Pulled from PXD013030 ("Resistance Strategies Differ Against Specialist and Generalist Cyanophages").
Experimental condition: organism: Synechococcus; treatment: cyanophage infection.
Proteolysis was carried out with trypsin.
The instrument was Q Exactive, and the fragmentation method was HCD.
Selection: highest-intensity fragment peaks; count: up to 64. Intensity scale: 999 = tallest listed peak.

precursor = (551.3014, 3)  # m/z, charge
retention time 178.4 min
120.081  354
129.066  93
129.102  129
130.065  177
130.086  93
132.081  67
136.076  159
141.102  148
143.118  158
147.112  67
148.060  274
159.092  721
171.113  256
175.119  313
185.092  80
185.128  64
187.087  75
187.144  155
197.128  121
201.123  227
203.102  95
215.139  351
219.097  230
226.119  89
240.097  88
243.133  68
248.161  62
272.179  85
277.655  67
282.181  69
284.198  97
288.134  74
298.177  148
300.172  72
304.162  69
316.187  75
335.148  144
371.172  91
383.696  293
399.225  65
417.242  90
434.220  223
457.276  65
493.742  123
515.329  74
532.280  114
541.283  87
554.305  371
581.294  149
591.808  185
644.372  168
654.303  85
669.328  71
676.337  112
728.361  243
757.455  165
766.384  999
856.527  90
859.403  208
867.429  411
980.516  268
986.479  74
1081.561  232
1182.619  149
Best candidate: IGIWTTLTPDHLER
Match probability: 99%
Close rivals: n/a
Calculated monoisotopic mass: 1650.8730 Da
Explained intensity: 60%
Bond coverage: 12 of 13
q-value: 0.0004
Peak assignments:
- y6, 766.384
- imm(W), 159.092
- y7, 867.429
- y4, 554.305
- TL internal, 215.139
- y1, 175.119
- y6(2+), 383.696
- y8, 980.516
- b2, 171.113
- y9, 1081.561
- y7(2+), 434.220
- y10(2+), 591.808
- a2, 143.118
- TL-CO internal, 187.144
- y10, 1182.619
- TTL-H2O internal, 298.177
- TL-H2O internal, 197.128
- y9-H2O(2+), 532.280
- y11-NH3(2+), 676.337
- b3, 284.198
- TT internal, 203.102
- y3, 417.242
- y9(2+), 541.283
- TT-H2O internal, 185.092
- TTL internal, 316.187
- WT internal, 288.134
- IW internal, 300.172
- y5, 669.328
- y2, 304.162
- LE internal, 243.133
- y4(2+), 277.655